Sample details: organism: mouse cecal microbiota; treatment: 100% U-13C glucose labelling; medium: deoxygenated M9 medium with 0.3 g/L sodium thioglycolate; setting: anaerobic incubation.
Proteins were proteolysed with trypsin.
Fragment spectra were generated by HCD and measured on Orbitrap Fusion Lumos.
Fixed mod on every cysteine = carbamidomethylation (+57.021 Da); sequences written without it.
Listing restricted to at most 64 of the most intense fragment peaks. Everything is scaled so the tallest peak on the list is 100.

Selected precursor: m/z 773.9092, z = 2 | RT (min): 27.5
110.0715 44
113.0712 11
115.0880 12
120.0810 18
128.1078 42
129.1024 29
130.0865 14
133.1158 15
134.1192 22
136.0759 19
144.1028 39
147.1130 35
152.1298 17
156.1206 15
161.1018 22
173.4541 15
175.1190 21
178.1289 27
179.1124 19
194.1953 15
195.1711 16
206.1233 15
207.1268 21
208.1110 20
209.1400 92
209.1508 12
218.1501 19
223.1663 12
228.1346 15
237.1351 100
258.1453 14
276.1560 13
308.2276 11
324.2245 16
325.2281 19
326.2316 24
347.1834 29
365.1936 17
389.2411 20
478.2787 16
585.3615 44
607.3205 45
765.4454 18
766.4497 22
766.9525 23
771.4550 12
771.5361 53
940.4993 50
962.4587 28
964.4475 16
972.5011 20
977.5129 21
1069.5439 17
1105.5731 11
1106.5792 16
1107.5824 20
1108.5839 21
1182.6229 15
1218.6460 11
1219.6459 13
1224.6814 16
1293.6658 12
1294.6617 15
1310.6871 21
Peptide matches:
#1 HVQIEPEEPVLEK [0.99]
Modified residues: none
Elemental formula: C69H111N17O23
Bonds covered: 8 of 12
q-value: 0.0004
Stretches of unproven order: H1-V2, P6-E8, P9-V10
Annotation:
imm. H: 110.0715
y1-H2O: 129.1024
y1-NH3: 130.0865
y1: 147.1130
a2: 209.1400
VQ internal: 228.1346
b2: 237.1351
y2-H2O: 258.1453
y2: 276.1560
b3-H2O: 347.1834
b3: 365.1936
y3: 389.2411
b4: 478.2787
y5: 585.3615
b5: 607.3205
y8: 940.4993
b8: 962.4587
y9: 1069.5439
y10: 1182.6229
y11-NH3: 1293.6658
y11-NH3 M+1: 1294.6617
y11: 1310.6871